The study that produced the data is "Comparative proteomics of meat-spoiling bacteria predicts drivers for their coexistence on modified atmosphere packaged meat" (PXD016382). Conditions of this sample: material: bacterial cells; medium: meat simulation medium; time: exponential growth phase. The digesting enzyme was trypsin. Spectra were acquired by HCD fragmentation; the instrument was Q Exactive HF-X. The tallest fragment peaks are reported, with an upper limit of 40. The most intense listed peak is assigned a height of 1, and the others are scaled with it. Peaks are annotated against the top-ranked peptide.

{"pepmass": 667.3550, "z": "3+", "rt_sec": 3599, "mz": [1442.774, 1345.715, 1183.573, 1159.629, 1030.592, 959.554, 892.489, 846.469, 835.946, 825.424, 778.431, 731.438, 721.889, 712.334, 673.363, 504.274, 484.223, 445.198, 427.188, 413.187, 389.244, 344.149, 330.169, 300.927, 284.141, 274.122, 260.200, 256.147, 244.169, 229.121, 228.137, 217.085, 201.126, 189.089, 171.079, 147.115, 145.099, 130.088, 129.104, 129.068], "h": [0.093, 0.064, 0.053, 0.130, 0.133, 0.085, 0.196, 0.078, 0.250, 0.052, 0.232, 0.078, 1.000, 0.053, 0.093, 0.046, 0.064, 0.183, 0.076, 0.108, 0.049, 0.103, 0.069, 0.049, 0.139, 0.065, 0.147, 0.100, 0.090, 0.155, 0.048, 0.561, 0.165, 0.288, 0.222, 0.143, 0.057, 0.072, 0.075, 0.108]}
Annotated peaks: 147.12 y(1) | 260.20 y(2) | 389.24 y(3) | 504.27 y(4) | 731.44 y(6) | 846.47 y(7) | 959.55 y(8) | 1030.59 y(9) | 1159.63 y(10) | 1345.72 y(11) | 673.36 y(11)++ | 1442.77 y(12) | 721.89 y(12)++ | 778.43 y(13)++ | 835.95 y(14)++ | 892.49 y(15)++ | 217.09 b(2) | 330.17 b(3) | 445.20 b(4) | 129.10 y(1)-H2O | 130.09 y(1)-NH3 | 427.19 b(4)-H2O | 189.09 a(2) | 201.13 int(DI-CO) | 229.12 int(DI) | 256.15 int(PW-CO) | 284.14 int(PW) | 344.15 int(DID) | 413.19 int(PWE) | 484.22 int(PWEA) | 712.33 int(PWEALD)
Best match: TDIDLPWEALDKVDEIK
Confidence in the match: 0.99
Competing matches: none
Formula: C90H142N20O31; Theoretical neutral mass: 1999.0150 Da; Explained intensity: 87%; Backbone bonds with an ion: 14 of 16; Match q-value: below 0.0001; Residues the ladder does not order: T1-D2, K12-V13